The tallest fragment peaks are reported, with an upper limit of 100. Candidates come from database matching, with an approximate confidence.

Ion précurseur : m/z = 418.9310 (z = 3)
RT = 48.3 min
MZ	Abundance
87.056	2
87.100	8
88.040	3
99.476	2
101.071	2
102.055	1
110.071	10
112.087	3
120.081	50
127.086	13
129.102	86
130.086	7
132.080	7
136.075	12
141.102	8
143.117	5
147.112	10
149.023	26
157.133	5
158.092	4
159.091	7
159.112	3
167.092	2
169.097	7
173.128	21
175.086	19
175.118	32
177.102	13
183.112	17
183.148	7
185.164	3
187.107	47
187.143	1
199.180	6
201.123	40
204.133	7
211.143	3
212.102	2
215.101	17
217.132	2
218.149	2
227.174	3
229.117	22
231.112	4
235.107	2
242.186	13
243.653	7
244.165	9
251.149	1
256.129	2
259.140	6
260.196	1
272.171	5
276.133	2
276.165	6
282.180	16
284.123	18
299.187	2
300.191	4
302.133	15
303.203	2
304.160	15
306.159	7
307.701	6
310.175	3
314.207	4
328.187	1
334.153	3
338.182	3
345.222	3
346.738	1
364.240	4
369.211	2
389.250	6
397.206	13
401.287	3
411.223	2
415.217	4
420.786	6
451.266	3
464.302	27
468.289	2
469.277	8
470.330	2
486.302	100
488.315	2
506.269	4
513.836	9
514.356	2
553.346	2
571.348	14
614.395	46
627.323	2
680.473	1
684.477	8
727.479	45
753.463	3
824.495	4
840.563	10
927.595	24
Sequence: LDVSLLKPITR
Confidence: confident
Next best: n/a
Monoisotopic mass: 1253.7707 Da; Mass error: +0.4 ppm; Intensity explained: 56%; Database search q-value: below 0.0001; Protein match: Flavin reductase like domain-containing protein (PTTT1_LOCUS26241, A0A8J9SXG1); Neutral mass: 1253.771 Da; Order not shown by the fragments: none
Ion assignments: 486.302 -> y4 | 187.107 -> int. VS | 614.395 -> y5 | 727.479 -> y6 | 201.123 -> a2 | 175.118 -> y1 | 464.302 -> y8^2 | 927.595 -> y8 | 229.117 -> b2 | 284.123 -> int. DVS-H2O | 215.101 -> int. DV | 302.133 -> int. DVS | 571.348 -> y10^2 | 397.206 -> b4-H2O | 242.186 -> int. LK | 840.563 -> y7 | 513.836 -> y9^2 | 469.277 -> y4-NH3 | 183.148 -> int. PI-CO | 169.097 -> int. VS-H2O | 243.653 -> y4^2 | 199.180 -> int. LL-CO | 276.165 -> y2 | 389.250 -> y3 | 259.140 -> y2-NH3 | 420.786 -> y7^2 | 307.701 -> y5^2 | 300.191 -> a3 | 415.217 -> b4 | 158.092 -> y1-NH3 | 364.240 -> y6^2 | 314.207 -> int. SLL | 227.174 -> int. LL | 112.087 -> immonium R-NH3 | 310.175 -> b3-H2O | 211.143 -> int. PI | 88.040 -> immonium D | 159.112 -> int. VS-CO | 299.187 -> y5-NH3^2 | 468.289 -> y4-H2O | 328.187 -> b3

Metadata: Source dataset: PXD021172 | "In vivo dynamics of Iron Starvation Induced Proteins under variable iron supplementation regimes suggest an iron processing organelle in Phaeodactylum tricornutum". The sample was obtained from Phaeodactylum tricornutum. Conditions of this sample: material: cells. The sample was digested using trypsin. Instrument | Q Exactive Plus.